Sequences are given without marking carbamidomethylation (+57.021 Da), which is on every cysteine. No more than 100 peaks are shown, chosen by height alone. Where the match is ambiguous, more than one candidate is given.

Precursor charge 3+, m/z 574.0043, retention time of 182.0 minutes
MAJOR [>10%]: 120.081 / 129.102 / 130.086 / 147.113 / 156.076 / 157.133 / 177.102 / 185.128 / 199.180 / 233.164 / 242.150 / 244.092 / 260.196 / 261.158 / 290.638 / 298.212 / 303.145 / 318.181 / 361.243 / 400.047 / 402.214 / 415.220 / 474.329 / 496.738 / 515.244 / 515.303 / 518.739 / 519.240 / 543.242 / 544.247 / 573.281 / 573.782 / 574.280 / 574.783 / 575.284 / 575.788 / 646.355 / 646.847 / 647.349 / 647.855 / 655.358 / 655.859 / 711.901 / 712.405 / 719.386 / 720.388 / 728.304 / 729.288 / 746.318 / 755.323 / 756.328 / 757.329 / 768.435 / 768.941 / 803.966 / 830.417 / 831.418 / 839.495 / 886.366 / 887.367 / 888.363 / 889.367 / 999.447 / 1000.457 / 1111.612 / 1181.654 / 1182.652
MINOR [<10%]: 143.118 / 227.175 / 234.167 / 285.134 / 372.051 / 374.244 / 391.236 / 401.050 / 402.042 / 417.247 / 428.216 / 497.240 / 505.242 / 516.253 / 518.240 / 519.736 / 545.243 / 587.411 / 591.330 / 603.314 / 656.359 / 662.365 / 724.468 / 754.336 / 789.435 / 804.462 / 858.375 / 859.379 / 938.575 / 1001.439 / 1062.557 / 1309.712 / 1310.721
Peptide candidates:
1) IALIQDQVDHLLTLK: confident, 99%
Molecular formula: C78H134N20O23
Explained intensity: 34%
Source protein: ATP-dependent DNA helicase Q5 (RECQL5, O94762)
Protein positions: 80-94
Organism: Homo sapiens
Order not shown by the fragments: D6-Q7
Marked peaks: [(147.11, "y1 +K"), (260.20, "y2 +L"), (361.24, "y3 +T"), (474.33, "y4 +L"), (587.41, "y5 +L"), (724.47, "y6 +H"), (839.50, "y7 +D"), (938.58, "y8 +V"), (1181.65, "y10 +DQ"), (591.33, "y10 2+"), (1309.71, "y11 +Q"), (655.36, "y11 2+"), (711.90, "y12 2+ +I"), (768.44, "y13 2+ +L"), (803.97, "y14 2+ +A"), (185.13, "b2 +IA"), (298.21, "b3 +L"), (129.10, "y1-H2O"), (130.09, "y1-NH3"), (646.36, "y11-H2O 2+"), (646.85, "y11-NH3 2+"), (157.13, "a2"), (647.35, "y11-NH3 2+ 13C"), (647.86, "y11-NH3 2+ 13C2"), (655.86, "y11 2+ 13C"), (656.36, "y11 2+ 13C2"), (712.41, "y12 2+ 13C"), (768.94, "y13 2+ 13C"), (804.46, "y14 2+ 13C"), (1182.65, "y10 13C"), (1310.72, "y11 13C")]

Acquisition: Biological source: Homo sapiens. Recorded for this sample: strain: K562; treatment: none (nuclear proteome); extract: nuclear extract, FASP digest; method: label-free, SAX fractionation; fraction: SAX pH 5. How were the ions fragmented? By HCD.